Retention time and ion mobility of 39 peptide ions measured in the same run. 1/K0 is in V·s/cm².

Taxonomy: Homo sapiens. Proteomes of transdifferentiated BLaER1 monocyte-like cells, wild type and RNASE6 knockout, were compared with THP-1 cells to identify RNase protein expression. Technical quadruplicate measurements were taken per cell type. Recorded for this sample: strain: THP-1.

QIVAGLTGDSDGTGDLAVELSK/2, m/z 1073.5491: 72.8 min, 1/K0 1.199
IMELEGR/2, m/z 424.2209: 22.1 min, 1/K0 0.792
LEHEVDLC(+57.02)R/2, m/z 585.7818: 16.1 min, 1/K0 0.892
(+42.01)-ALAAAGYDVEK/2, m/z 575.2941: 38.0 min, 1/K0 0.917
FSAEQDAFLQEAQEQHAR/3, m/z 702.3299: 50.1 min, 1/K0 0.931
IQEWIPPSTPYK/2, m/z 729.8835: 56.2 min, 1/K0 0.975
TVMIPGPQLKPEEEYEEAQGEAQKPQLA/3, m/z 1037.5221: 68.5 min, 1/K0 1.051
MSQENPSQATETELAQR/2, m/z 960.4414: 31.0 min, 1/K0 1.082
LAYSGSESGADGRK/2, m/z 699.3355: 7.5 min, 1/K0 1.005
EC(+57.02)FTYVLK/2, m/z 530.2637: 47.1 min, 1/K0 0.860
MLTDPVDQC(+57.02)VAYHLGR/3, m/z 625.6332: 60.4 min, 1/K0 0.883
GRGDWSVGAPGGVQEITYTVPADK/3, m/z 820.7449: 64.9 min, 1/K0 0.918
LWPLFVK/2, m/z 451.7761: 75.5 min, 1/K0 0.847
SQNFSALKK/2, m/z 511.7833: 8.8 min, 1/K0 0.845
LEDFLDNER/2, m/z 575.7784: 45.2 min, 1/K0 0.885
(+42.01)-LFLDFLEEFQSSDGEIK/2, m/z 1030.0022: 95.5 min, 1/K0 1.172
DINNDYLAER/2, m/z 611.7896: 34.5 min, 1/K0 0.909
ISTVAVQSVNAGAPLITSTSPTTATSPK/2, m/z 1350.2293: 66.5 min, 1/K0 1.364
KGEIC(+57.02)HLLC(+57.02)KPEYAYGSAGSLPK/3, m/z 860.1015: 48.6 min, 1/K0 1.000
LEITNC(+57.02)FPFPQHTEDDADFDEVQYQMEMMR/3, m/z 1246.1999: 86.5 min, 1/K0 1.080
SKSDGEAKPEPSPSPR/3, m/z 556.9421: 4.3 min, 1/K0 0.732
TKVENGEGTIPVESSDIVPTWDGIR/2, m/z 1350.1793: 72.5 min, 1/K0 1.399
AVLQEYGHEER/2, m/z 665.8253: 13.5 min, 1/K0 0.981
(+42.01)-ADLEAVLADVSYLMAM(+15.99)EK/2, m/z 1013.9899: 95.6 min, 1/K0 1.305
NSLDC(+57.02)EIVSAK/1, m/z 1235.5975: 31.8 min, 1/K0 1.510
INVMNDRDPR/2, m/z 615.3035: 14.0 min, 1/K0 0.930
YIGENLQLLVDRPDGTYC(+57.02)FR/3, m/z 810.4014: 77.8 min, 1/K0 0.923
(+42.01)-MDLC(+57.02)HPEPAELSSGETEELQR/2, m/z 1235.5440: 67.6 min, 1/K0 1.285
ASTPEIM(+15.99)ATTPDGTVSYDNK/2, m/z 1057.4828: 43.4 min, 1/K0 1.199
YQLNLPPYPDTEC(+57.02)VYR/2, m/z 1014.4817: 72.1 min, 1/K0 1.154
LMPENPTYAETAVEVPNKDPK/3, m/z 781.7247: 49.6 min, 1/K0 1.044
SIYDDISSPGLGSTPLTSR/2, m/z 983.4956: 72.1 min, 1/K0 1.156
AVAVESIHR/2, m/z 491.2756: 11.1 min, 1/K0 0.829
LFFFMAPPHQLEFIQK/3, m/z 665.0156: 85.9 min, 1/K0 0.844
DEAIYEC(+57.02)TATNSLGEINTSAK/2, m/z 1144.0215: 62.9 min, 1/K0 1.197
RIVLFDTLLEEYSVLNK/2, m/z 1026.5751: 89.8 min, 1/K0 1.184
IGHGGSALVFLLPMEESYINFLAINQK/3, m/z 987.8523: 94.3 min, 1/K0 1.023
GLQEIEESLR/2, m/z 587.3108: 57.6 min, 1/K0 0.891
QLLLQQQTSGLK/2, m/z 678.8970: 42.5 min, 1/K0 0.989